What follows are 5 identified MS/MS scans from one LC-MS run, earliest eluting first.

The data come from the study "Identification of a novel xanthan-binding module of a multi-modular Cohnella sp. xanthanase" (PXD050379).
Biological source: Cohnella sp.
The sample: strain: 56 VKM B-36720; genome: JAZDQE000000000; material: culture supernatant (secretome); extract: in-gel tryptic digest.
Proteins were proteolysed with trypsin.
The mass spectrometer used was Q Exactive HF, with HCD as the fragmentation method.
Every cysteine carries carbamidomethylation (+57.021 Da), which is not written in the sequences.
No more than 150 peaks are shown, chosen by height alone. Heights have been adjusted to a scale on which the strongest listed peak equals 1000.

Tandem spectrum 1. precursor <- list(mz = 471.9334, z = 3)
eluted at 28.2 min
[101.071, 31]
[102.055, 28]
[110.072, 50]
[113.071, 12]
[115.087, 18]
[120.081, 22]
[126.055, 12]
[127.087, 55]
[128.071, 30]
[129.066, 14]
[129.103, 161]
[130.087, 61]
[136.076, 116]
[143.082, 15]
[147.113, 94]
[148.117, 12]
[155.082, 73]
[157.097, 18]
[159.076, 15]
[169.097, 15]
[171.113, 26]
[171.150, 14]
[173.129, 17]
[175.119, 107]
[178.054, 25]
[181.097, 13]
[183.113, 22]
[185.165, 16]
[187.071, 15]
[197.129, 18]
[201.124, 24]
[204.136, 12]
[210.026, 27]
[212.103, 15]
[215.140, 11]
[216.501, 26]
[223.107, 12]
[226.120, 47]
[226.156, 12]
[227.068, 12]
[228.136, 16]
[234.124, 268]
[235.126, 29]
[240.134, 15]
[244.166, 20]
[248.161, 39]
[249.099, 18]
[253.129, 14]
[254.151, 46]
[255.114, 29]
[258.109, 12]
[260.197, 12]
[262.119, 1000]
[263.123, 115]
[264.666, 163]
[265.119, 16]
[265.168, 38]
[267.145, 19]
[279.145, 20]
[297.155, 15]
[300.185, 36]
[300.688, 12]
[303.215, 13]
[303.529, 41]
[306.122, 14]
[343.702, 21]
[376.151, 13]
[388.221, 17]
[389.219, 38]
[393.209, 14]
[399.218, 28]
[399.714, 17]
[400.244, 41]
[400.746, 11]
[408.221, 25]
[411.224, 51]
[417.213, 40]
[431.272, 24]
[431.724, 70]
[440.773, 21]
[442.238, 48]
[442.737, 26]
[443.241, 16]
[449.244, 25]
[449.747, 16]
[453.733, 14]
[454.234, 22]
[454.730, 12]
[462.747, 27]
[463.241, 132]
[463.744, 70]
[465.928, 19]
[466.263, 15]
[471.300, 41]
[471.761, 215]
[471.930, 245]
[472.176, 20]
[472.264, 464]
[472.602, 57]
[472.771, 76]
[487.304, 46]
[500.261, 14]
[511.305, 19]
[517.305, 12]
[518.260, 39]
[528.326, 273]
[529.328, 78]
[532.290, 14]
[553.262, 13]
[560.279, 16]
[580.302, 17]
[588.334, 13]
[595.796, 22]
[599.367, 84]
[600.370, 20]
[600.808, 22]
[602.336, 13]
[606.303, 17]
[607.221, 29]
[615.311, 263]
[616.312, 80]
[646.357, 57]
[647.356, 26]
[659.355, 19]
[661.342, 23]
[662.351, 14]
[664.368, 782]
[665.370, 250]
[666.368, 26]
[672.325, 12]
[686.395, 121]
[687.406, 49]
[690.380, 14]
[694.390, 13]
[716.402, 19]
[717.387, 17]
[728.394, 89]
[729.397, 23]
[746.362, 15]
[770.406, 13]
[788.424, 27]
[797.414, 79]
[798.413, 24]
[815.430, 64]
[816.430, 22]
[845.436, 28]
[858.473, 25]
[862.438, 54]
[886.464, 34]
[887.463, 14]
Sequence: RIETDLSAPQKR, near certain
Precursor mass error: +3.4 ppm
Bonds covered: 7 of 11
Assigned peaks:
m/z 175.12: y1 +R
m/z 303.22: y2 +K
m/z 431.27: y3 +Q
m/z 528.33: y4 +P
m/z 264.67: y4^2
m/z 599.37: y5 +A
m/z 300.19: y5^2
m/z 686.40: y6 +S
m/z 343.70: y6^2
m/z 400.24: y7^2 +L
m/z 615.31: b5
m/z 728.39: b6 +L
m/z 815.43: b7 +S
m/z 408.22: b7^2
m/z 886.46: b8 +A
m/z 511.31: y4-NH3
m/z 449.24: y8-NH3^2
m/z 127.09: b2-NH3^2
m/z 797.41: b7-H2O
m/z 858.47: a8
m/z 465.93: parent-H2O^3
m/z 471.93: parent^3
m/z 297.16: internal-APQ
m/z 101.07: immonium Q
m/z 102.06: immonium E
m/z 265.17: y4^2 isotope
m/z 300.69: y5^2 isotope
m/z 400.75: y7^2 isotope
m/z 449.75: y8-NH3^2 isotope
m/z 466.26: parent-H2O^3 isotope
m/z 529.33: y4 isotope
m/z 600.37: y5 isotope
m/z 616.31: b5 isotope
m/z 729.40: b6 isotope
m/z 798.41: b7-H2O isotope
m/z 816.43: b7 isotope
m/z 887.46: b8 isotope

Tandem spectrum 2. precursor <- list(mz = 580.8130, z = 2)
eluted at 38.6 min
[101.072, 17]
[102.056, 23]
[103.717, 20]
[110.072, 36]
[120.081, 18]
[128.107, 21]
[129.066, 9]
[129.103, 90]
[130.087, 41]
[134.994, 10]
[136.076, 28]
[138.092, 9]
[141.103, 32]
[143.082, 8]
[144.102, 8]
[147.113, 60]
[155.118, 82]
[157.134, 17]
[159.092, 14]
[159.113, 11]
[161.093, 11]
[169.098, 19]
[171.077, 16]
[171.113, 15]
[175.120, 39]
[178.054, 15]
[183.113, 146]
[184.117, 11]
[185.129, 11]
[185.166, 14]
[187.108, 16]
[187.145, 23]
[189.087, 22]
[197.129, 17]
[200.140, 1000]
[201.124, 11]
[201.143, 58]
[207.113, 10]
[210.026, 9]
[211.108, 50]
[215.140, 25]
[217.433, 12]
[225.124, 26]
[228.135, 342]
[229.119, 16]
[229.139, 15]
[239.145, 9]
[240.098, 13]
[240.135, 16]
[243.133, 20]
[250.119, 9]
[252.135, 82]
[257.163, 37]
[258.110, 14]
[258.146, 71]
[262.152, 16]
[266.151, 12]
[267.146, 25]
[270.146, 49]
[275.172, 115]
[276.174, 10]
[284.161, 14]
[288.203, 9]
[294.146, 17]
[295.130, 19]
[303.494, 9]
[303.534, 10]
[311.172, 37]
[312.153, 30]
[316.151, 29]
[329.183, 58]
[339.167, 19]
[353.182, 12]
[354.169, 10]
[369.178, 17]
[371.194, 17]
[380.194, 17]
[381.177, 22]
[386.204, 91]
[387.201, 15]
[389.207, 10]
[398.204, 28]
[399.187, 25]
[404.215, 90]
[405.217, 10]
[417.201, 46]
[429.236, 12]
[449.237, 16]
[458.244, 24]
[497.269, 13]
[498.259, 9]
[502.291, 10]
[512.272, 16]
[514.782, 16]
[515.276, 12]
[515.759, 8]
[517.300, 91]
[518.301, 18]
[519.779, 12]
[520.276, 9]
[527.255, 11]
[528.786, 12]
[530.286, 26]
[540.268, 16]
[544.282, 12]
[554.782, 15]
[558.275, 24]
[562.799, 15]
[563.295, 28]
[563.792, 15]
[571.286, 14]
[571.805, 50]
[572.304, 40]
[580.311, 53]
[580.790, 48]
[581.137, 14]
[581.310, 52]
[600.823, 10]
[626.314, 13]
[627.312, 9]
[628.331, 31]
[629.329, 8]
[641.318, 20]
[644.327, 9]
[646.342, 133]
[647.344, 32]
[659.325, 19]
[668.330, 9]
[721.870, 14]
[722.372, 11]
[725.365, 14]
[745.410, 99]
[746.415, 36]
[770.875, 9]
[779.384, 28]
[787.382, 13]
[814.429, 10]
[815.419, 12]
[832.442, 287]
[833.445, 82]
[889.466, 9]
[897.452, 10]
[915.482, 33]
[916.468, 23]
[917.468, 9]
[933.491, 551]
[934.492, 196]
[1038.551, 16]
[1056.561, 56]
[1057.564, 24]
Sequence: NLTSVEIEQK, near certain
Precursor mass error: +2.6 ppm
Bonds covered: 8 of 9
Assigned peaks:
m/z 147.11: y1 +K
m/z 275.17: y2 +Q
m/z 404.22: y3 +E
m/z 517.30: y4 +I
m/z 646.34: y5 +E
m/z 745.41: y6 +V
m/z 832.44: y7 +S
m/z 933.49: y8 +T
m/z 228.14: b2 +NL
m/z 329.18: b3 +T
m/z 644.33: b6 +SVE
m/z 129.10: y1-H2O
m/z 130.09: y1-NH3
m/z 257.16: y2-H2O
m/z 258.15: y2-NH3
m/z 386.20: y3-H2O
m/z 628.33: y5-H2O
m/z 814.43: y7-H2O
m/z 815.42: y7-NH3
m/z 915.48: y8-H2O
m/z 916.47: y8-NH3
m/z 458.24: y8-H2O^2
m/z 514.78: y9-H2O^2
m/z 211.11: b2-NH3
m/z 311.17: b3-H2O
m/z 312.15: b3-NH3
m/z 398.20: b4-H2O
m/z 399.19: b4-NH3
m/z 497.27: b5-H2O
m/z 498.26: b5-NH3
m/z 626.31: b6-H2O
m/z 200.14: a2
m/z 571.81: parent-H2O^2
m/z 159.11: internal-SV-CO
m/z 161.09: internal-TS-CO
m/z 169.10: internal-SV-H2O
m/z 171.08: internal-TS-H2O
m/z 187.11: internal-SV
m/z 187.15: internal-LT-CO
m/z 189.09: internal-TS
m/z 197.13: internal-LT-H2O
m/z 201.12: internal-VE-CO
m/z 215.14: internal-LT
m/z 225.12: internal-EI-H2O
m/z 229.12: internal-VE
m/z 240.10: internal-EQ-H2O
m/z 243.13: internal-EI
m/z 258.11: internal-EQ
m/z 316.15: internal-SVE
m/z 353.18: internal-IEQ-H2O
m/z 371.19: internal-IEQ
m/z 417.20: internal-TSVE
m/z 429.24: internal-SVEI
m/z 101.07: immonium Q
m/z 102.06: immonium E
m/z 201.14: a2 isotope
m/z 229.14: b2 isotope
m/z 276.17: y2 isotope
m/z 405.22: y3 isotope
m/z 518.30: y4 isotope
m/z 572.30: parent-H2O^2 isotope
m/z 627.31: b6-H2O isotope
m/z 629.33: y5-H2O isotope
m/z 647.34: y5 isotope
m/z 746.42: y6 isotope
m/z 833.45: y7 isotope
m/z 917.47: y8-NH3 isotope
m/z 934.49: y8 isotope

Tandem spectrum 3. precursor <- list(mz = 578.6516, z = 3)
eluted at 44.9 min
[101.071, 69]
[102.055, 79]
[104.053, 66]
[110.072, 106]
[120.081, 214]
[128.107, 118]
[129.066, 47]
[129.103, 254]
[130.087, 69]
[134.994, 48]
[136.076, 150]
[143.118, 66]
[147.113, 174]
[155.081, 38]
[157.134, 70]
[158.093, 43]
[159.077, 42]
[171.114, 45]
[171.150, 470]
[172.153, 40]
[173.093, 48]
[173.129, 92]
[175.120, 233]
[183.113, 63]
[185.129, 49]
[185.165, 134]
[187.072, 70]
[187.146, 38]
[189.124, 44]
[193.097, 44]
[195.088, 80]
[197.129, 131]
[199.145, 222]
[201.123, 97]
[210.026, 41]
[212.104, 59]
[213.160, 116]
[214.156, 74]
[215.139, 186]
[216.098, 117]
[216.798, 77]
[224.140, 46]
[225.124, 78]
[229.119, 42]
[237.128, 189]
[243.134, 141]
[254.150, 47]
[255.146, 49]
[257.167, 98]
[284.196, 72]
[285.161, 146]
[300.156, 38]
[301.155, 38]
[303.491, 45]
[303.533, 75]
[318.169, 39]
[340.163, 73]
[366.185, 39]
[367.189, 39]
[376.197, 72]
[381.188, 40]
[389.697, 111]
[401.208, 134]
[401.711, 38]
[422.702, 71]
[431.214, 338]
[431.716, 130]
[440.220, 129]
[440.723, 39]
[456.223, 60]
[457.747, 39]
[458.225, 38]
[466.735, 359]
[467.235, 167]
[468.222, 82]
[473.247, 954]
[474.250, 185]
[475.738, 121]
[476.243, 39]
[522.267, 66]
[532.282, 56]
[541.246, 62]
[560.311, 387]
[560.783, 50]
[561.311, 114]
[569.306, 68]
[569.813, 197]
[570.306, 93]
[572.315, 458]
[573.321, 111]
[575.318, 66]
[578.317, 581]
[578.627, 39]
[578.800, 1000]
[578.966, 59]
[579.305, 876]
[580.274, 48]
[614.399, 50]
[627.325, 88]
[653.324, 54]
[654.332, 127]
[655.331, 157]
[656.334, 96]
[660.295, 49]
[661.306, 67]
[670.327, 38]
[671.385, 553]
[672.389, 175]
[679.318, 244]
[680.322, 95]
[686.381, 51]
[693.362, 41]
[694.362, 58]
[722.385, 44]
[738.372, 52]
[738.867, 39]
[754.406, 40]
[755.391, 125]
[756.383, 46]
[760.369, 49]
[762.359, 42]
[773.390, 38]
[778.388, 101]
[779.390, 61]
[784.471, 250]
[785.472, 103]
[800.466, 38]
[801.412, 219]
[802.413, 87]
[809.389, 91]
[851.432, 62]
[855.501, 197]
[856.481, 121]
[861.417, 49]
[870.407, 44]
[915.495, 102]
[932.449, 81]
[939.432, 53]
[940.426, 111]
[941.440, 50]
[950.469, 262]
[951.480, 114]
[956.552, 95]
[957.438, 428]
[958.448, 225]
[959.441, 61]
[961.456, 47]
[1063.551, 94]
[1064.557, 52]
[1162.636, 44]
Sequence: GHSVSPNVTAIVVPGSGR, near certain
Precursor mass error: +6.3 ppm
Bonds covered: 12 of 17
Assigned peaks:
m/z 175.12: y1 +R
m/z 376.20: y4 +GSG
m/z 473.25: y5 +P
m/z 237.13: y5^2
m/z 572.32: y6 +V
m/z 671.39: y7 +V
m/z 784.47: y8 +I
m/z 855.50: y9 +A
m/z 956.55: y10 +T
m/z 195.09: b2 +GH
m/z 381.19: b4 +SV
m/z 468.22: b5 +S
m/z 679.32: b7 +PN
m/z 340.16: b7^2
m/z 778.39: b8 +V
m/z 389.70: b8^2
m/z 440.22: b9^2 +T
m/z 950.47: b10 +A
m/z 475.74: b10^2
m/z 1063.55: b11 +I
m/z 532.28: b11^2
m/z 1162.64: b12 +V
m/z 158.09: y1-NH3
m/z 456.22: y5-NH3
m/z 661.31: b7-H2O
m/z 760.37: b8-H2O
m/z 861.42: b9-H2O
m/z 431.21: b9-H2O^2
m/z 932.45: b10-H2O
m/z 466.74: b10-H2O^2
m/z 155.08: internal-PG
m/z 157.13: internal-AI-CO
m/z 171.15: internal-VV-CO
m/z 173.09: internal-TA
m/z 173.13: internal-VT-CO
m/z 183.11: internal-VT-H2O
m/z 185.13: internal-AI
m/z 185.17: internal-IV-CO
m/z 197.13: internal-VP
m/z 199.15: internal-VV
m/z 201.12: internal-VT
m/z 212.10: internal-PN
m/z 213.16: internal-IV
m/z 254.15: internal-VPG
m/z 284.20: internal-AIV
m/z 110.07: immonium H
m/z 172.15: internal-VV-CO isotope
m/z 431.72: b9-H2O^2 isotope
m/z 440.72: b9^2 isotope
m/z 467.24: b10-H2O^2 isotope
m/z 474.25: y5 isotope
m/z 476.24: b10^2 isotope
m/z 573.32: y6 isotope
m/z 672.39: y7 isotope
m/z 680.32: b7 isotope
m/z 779.39: b8 isotope
m/z 785.47: y8 isotope
m/z 951.48: b10 isotope
m/z 1064.56: b11 isotope

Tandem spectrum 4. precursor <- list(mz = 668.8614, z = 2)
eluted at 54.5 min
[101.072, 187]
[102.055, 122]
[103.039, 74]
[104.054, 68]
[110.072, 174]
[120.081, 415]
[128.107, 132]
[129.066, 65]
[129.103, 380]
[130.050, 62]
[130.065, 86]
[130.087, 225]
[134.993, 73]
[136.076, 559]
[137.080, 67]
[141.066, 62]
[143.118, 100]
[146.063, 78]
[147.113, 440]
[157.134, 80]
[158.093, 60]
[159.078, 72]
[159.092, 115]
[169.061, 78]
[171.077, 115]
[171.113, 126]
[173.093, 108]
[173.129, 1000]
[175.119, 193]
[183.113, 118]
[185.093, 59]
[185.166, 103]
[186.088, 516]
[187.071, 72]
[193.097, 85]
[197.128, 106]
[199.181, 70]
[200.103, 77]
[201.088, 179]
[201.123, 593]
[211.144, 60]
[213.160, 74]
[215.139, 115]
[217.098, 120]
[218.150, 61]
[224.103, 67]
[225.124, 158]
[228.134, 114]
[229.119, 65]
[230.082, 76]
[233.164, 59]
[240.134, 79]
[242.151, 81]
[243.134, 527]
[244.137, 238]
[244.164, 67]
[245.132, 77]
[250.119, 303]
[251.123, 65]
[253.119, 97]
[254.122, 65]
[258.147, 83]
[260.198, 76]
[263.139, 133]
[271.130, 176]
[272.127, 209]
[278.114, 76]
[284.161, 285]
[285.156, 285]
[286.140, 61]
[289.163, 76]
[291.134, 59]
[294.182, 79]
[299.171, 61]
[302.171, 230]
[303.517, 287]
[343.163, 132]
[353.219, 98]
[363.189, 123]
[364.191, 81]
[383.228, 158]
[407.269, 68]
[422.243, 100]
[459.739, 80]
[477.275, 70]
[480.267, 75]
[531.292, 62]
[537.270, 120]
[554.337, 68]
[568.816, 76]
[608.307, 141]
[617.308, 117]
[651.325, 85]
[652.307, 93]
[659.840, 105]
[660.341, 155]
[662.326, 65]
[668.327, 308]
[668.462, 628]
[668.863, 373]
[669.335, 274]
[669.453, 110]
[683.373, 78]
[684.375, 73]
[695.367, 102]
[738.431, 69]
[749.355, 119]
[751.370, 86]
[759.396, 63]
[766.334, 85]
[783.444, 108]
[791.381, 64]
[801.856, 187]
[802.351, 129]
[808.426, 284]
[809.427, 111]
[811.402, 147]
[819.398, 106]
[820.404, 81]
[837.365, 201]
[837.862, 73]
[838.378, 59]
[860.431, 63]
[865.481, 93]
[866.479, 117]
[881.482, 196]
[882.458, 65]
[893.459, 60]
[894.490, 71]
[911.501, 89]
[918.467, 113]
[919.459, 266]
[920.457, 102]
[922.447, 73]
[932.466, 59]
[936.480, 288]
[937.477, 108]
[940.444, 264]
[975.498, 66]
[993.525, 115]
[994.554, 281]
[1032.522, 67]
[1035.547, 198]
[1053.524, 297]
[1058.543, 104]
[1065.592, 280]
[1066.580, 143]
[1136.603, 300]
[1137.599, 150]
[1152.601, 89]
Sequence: SITVQSLADQFK, near certain
Precursor mass error: +3.6 ppm
Bonds covered: 9 of 11
Assigned peaks:
m/z 147.11: y1 +K
m/z 294.18: y2 +F
m/z 422.24: y3 +Q
m/z 537.27: y4 +D
m/z 608.31: y5 +A
m/z 808.43: y7 +SL
m/z 936.48: y8 +Q
m/z 1035.55: y9 +V
m/z 1136.60: y10 +T
m/z 201.12: b2 +SI
m/z 302.17: b3 +T
m/z 129.10: y1-H2O
m/z 130.09: y1-NH3
m/z 918.47: y8-H2O
m/z 919.46: y8-NH3
m/z 459.74: y8-H2O^2
m/z 183.11: b2-H2O
m/z 284.16: b3-H2O
m/z 383.23: b4-H2O
m/z 173.13: a2
m/z 660.34: parent-NH3^2
m/z 668.86: parent^2
m/z 101.07: immonium Q
m/z 120.08: immonium F
m/z 809.43: y7 isotope
m/z 920.46: y8-NH3 isotope
m/z 937.48: y8 isotope
m/z 1137.60: y10 isotope

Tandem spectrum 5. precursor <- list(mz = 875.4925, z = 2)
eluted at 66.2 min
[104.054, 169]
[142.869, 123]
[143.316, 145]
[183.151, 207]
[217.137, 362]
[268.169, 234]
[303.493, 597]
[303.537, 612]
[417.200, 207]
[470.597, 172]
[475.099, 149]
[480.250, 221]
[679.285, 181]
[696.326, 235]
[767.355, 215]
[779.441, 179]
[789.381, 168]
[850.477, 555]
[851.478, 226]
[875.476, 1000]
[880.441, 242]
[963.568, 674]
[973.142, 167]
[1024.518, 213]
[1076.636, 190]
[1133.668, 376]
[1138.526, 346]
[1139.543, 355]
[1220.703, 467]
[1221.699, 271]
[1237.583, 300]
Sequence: ITDSLSGLIASAYILGR, very likely
Precursor mass error: +1.8 ppm
Bonds covered: 7 of 16
Assigned peaks:
m/z 779.44: y7
m/z 850.48: y8 +A
m/z 963.57: y9 +I
m/z 1076.64: y10 +L
m/z 1133.67: y11 +G
m/z 1220.70: y12 +S
m/z 417.20: b4
m/z 851.48: y8 isotope
m/z 1221.70: y12 isotope